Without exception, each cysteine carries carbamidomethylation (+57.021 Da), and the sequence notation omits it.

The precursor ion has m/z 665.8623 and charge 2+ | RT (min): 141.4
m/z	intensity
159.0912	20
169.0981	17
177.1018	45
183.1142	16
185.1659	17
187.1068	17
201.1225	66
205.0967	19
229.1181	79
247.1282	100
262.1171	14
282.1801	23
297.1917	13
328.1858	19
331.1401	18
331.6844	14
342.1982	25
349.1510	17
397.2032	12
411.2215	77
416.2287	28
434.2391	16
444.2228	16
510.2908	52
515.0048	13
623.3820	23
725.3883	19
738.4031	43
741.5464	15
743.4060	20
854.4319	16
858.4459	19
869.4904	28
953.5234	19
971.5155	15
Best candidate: GFGSLPALEVLDL, 99%
Monoisotopic mass: 1329.7180 Da
Explained intensity: 72%
Source protein: Ras suppressor protein 1 (Rsu1, G3HN65)
Residues: 104-116
Species: Cricetulus griseus
Cleavage: one end was not made by the enzyme
Peak assignments:
mz,ion
169.10,int. PA
177.10,a2
183.11,int. SL-H2O
201.12,int. SL
205.10,b2
229.12,y2-H2O
247.13,y2
262.12,b3
282.18,int. LPA
328.19,int. VLD
331.14,b4-H2O
342.20,y3-H2O
349.15,b4
411.22,int. PALE
444.22,b5-H2O
510.29,int. PALEV
725.39,b8-H2O
743.41,b8
854.43,b9-H2O
869.49,y8
971.52,b10

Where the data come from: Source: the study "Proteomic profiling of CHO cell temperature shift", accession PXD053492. organism=Cricetulus griseus. Enzyme used for proteolysis: trypsin. Recorded with HCD fragmentation (instrument: Orbitrap Eclipse).